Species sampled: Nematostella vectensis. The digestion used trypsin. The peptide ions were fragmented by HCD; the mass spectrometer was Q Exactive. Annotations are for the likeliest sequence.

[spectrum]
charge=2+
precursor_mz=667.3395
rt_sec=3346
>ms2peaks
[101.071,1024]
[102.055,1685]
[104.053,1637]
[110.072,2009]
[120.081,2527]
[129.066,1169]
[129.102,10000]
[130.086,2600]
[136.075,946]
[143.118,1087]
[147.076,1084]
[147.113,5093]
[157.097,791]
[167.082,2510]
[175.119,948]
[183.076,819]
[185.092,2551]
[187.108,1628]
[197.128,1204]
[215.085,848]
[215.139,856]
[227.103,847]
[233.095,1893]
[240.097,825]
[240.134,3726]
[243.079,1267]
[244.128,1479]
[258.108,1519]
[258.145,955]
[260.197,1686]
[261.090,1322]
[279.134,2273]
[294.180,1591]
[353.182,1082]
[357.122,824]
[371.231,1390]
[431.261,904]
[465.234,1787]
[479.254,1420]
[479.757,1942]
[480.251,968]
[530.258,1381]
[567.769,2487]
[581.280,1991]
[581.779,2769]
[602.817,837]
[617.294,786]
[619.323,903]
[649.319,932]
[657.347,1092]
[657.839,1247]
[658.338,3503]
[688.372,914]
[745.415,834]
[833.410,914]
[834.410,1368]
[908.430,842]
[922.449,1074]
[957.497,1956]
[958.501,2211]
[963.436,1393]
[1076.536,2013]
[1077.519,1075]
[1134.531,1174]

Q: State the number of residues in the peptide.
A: 11 residues in total.

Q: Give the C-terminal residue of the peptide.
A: Lysine, K.

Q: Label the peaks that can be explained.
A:
y1 147.113
y2 260.197
y7 834.410
y8 963.436
y9 1076.536
y10++ 602.817
b2 258.145
b3 371.231
y1-H2O 129.102
y1-NH3 130.086
y9-NH3++ 530.258
b2-H2O 240.134
a1 102.055
precursor-H2O++ 658.338
imm. M 104.053

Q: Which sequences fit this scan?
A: {"EKLENMEAEIK": 0.99}

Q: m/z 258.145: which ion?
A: The peak at m/z 258.145 is b2: the first 2 residues (EK), charge 1+.

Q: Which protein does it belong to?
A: Uncharacterized protein (NEMVEDRAFT_v1g104066, A7S4A6), residues 37 to 47.

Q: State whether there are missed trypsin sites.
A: Yes: after K2 (1 in all).

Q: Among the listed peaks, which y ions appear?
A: y1, y2, y7, y8, y9 and y10.